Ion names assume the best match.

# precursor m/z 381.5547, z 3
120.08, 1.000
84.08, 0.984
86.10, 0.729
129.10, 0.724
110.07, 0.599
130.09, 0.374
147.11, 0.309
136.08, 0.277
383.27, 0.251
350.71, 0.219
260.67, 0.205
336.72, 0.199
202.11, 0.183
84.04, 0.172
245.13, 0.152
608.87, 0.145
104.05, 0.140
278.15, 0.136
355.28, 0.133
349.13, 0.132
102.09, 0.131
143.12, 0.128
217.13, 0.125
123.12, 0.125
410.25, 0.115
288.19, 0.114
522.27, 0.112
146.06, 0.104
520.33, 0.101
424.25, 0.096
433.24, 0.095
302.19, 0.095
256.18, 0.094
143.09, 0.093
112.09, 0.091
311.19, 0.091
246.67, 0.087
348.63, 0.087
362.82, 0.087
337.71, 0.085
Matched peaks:
imm(F)	120.08
imm(K-NH3)	84.08
imm(L/I)	86.10
y1-H2O	129.10
imm(H)	110.07
y1-NH3	130.09
y1	147.11
b3	383.27
b6-H2O 2+	350.71
b4 2+	260.67
internal PF	245.13
imm(M)	104.05
y2	278.15
a3	355.28
internal PF-CO	217.13
y4	522.27
b4	520.33
b7-H2O 2+	424.25
b5-H2O 2+	302.19
imm(R-NH3)	112.09
b5 2+	311.19
Candidate: RIIHTPFMK 0.98
Mods: none
Formula: C53H87N15O11S
Precursor mass error: -0.7 ppm
Intensity explained: 73%
Source protein: Short transient receptor potential channel 1 (TRPC1, P48995)
Protein positions: 378-386
Species: Homo sapiens
Precursor neutral mass: 1141.642 Da
Residues the ladder does not order: R1-I3, P6-F7

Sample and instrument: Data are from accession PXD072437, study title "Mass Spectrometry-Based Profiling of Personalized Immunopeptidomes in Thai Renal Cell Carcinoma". The origin of the sample is Homo sapiens. Sample details: material: kidney tumour tissue; clinical group: renal cell carcinoma; extract: HLA class I immunopeptides (W6/32 immunoprecipitation); fraction: 2. No protease digestion was performed before the peptides were measured. The instrument used was Q Exactive HF.